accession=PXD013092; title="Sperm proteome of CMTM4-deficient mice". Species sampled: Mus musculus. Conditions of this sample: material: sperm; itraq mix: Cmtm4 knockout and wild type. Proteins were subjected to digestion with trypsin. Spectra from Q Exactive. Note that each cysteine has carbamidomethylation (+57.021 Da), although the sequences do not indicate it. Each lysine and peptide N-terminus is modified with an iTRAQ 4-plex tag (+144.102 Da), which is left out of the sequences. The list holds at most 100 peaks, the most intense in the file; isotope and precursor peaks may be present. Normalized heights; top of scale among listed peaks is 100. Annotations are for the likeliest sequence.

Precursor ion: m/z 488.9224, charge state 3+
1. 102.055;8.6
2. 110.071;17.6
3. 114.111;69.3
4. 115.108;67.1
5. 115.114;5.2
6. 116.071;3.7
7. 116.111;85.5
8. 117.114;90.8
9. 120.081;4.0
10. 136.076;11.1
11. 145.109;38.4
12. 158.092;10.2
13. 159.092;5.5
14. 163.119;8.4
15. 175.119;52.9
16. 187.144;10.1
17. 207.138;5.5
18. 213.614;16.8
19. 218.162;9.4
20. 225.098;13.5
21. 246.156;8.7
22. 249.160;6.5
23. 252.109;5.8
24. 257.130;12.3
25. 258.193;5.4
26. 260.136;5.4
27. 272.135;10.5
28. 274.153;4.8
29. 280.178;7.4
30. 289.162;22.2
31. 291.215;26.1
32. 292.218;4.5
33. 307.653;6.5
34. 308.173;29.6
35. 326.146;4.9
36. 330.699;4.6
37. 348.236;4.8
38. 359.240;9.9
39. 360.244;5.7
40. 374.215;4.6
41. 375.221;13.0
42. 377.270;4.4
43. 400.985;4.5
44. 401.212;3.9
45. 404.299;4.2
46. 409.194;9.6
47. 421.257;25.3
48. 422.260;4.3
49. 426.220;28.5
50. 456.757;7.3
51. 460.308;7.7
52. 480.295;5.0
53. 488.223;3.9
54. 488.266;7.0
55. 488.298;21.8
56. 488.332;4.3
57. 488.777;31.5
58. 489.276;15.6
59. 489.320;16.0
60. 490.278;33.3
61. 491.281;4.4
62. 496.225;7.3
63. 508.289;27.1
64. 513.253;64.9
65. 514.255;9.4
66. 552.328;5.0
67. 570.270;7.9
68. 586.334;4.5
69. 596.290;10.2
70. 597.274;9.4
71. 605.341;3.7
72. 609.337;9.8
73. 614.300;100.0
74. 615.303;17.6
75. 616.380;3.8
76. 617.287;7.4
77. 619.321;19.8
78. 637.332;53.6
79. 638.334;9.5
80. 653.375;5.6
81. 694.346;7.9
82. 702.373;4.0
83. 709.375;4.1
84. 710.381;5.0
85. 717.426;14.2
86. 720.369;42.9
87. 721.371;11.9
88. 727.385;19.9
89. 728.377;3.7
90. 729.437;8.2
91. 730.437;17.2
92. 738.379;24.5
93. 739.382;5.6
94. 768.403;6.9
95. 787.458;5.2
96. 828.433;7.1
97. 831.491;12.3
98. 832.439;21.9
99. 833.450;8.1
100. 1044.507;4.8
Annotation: 175.119 (y1 +R), 289.162 (y2 +N), 426.220 (y3 +H), 213.614 (y3++), 513.253 (y4 +S), 257.130 (y4++), 614.300 (y5 +T), 307.653 (y5++), 727.385 (y6 +L), 828.433 (y7 +T), 1044.507 (y9 +SE), 308.173 (b1 +Y), 421.257 (b2 +L), 508.289 (b3 +S), 637.332 (b4 +E), 738.379 (b5 +T), 158.092 (y1-NH3), 272.135 (y2-NH3), 409.194 (y3-NH3), 496.225 (y4-NH3), 596.290 (y5-H2O), 597.274 (y5-NH3), 709.375 (y6-H2O), 619.321 (b4-H2O), 720.369 (b5-H2O), 280.178 (a1), 480.295 (a3), 609.337 (a4), 710.381 (a5), 225.098 (int SH), 252.109 (int HN), 326.146 (int TSH), 102.055 (imm. E), 110.071 (imm. H), 136.076 (imm. Y), 145.109 (tag ion), 114.111 (reporter ion), 115.108 (reporter ion), 115.114 (reporter ion), 116.111 (reporter ion), 117.114 (reporter ion), 422.260 (b2 13C), 514.255 (y4 13C), 615.303 (y5 13C), 638.334 (b4 13C), 721.371 (b5-H2O 13C), 739.382 (b5 13C)
Peptide call: YLSETLTSHNR (almost certain, 99%)
Elemental formula: C60[13C]3H101N18[15N]O21; Mass error: -2.5 ppm; Intensity explained: 71%; Backbone bonds with an ion: 10 of 10; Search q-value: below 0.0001; Neutral mass: 1463.745 Da; Stretches of unproven order: none